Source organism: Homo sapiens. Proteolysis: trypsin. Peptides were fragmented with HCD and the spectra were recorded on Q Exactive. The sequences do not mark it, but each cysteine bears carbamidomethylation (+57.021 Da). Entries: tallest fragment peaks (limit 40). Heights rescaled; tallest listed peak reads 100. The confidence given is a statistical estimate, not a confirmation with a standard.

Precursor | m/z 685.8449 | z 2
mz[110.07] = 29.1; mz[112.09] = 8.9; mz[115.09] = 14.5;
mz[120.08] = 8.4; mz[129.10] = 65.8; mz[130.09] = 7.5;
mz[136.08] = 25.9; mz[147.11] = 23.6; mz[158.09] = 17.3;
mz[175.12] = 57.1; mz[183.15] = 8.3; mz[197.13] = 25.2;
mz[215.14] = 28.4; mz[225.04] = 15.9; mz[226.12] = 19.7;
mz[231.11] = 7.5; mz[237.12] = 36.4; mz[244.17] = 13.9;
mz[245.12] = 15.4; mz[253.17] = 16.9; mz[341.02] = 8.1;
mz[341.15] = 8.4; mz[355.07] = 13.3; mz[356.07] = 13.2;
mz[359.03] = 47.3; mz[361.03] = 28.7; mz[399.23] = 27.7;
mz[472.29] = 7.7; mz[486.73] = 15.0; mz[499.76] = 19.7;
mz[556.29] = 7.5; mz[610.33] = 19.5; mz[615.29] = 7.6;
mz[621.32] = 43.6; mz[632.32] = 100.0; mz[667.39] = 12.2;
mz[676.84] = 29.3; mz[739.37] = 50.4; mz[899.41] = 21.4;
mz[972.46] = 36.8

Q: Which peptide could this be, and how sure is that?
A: EIRPQDCPISR [confident]

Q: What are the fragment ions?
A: 112.09 immonium R-NH3 | 158.09 y1-NH3 | 175.12 y1 | 215.14 a2 | 226.12 internal PQ | 245.12 y2-NH3 | 341.15 internal PQD | 399.23 b3 | 472.29 y4 | 486.73 y8^2 | 615.29 y5-NH3 | 621.32 y10^2 | 632.32 y5 | 676.84 prec-H2O^2 | 739.37 b6 | 899.41 b7 | 972.46 y8

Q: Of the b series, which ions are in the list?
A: b3, b6 and b7.

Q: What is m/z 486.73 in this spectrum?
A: m/z 486.73 = y8^2; the last 8 residues (PQDCPISR), charge 2+.

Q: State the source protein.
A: tRNA (cytidine(32)/guanosine(34)-2'-O)-methyltransferase (FTSJ1, Q9UET6), residues 289 to 299.

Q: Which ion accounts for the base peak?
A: The annotation at m/z 632.32 is y5, which stands for the last 5 residues (CPISR), charge 1+.